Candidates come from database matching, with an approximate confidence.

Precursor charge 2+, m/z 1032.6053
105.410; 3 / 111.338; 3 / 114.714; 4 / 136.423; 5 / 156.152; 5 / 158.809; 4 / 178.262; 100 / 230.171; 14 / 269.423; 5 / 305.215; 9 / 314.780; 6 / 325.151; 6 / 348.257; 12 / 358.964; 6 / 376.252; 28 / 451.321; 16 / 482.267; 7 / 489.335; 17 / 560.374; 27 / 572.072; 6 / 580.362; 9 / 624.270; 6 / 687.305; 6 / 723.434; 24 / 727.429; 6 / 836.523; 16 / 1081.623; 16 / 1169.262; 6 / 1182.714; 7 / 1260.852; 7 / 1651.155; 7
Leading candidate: [TMTpro]-AIAYLFPSGLFEK[TMTpro]
How sure: 99%
Other contenders: nothing close
Mods: a TMTpro tag on the N-terminus and a TMTpro tag on K13 | Theoretical neutral mass: 2063.1952 Da | Mass error: +0.4 ppm | Cleavages seen: 9 of 12 | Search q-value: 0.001 | Taxon: Mus musculus | Neutral mass: 2063.196 Da | Stretches of unproven order: P7-L10
What each peak is: b1+ 376.252, b3+ 560.374, b4+ 723.434, b2+ 489.335, b5+ 836.523, y1+ 451.321, y7+ 1081.623, a1+ 348.257, cleaved tag 305.215, y2+ 580.362, y3+ 727.429

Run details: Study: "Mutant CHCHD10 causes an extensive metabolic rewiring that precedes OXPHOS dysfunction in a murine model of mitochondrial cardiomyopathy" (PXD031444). This one is from Mus musculus. Sample conditions: material: heart. Enzyme used for proteolysis: trypsin. Fragmentation: HCD; instrument: Orbitrap Fusion Lumos.